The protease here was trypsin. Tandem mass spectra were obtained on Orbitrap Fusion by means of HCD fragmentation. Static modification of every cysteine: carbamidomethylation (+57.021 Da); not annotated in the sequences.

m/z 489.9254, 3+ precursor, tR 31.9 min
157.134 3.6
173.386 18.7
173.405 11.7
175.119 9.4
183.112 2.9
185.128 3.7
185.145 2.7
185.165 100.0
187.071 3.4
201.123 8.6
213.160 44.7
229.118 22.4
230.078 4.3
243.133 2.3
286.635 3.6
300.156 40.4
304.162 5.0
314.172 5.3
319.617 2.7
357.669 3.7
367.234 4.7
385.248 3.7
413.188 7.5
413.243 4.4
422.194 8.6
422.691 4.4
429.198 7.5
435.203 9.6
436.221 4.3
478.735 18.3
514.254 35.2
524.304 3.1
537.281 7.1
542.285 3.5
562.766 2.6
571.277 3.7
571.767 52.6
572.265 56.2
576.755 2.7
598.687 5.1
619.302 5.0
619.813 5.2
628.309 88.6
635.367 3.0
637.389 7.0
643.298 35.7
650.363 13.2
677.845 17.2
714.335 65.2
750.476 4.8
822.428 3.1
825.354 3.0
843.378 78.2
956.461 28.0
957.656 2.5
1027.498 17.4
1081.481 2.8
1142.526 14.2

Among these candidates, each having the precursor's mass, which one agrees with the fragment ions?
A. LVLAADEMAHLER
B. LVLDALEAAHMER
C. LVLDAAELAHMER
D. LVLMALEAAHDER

LVLDALEAAHMER, listed as B.

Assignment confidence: almost certain
Matched peaks: 157.134 internal-AL-CO; 175.119 y1; 185.128 internal-AL; 185.165 a2; 187.071 internal-DA; 201.123 internal-LD-CO; 213.160 b2; 229.118 internal-LD; 243.133 internal-LE; 286.635 y4^2+; 300.156 internal-LDA; 304.162 y2; 314.172 internal-ALE; 357.669 y6^2+; 413.188 y7-H2O^2+; 413.243 internal-LDAL; 422.194 y7^2+; 429.198 internal-DALE; 435.203 y3; 478.735 y8^2+; 514.254 y9^2+; 562.766 y10-H2O^2+; 571.767 y10^2+; 572.265 y4; 619.302 y11-H2O^2+; 628.309 y11^2+; 643.298 y5; 677.845 y12^2+; 714.335 y6; 843.378 y7; 956.461 y8; 1027.498 y9; 1142.526 y10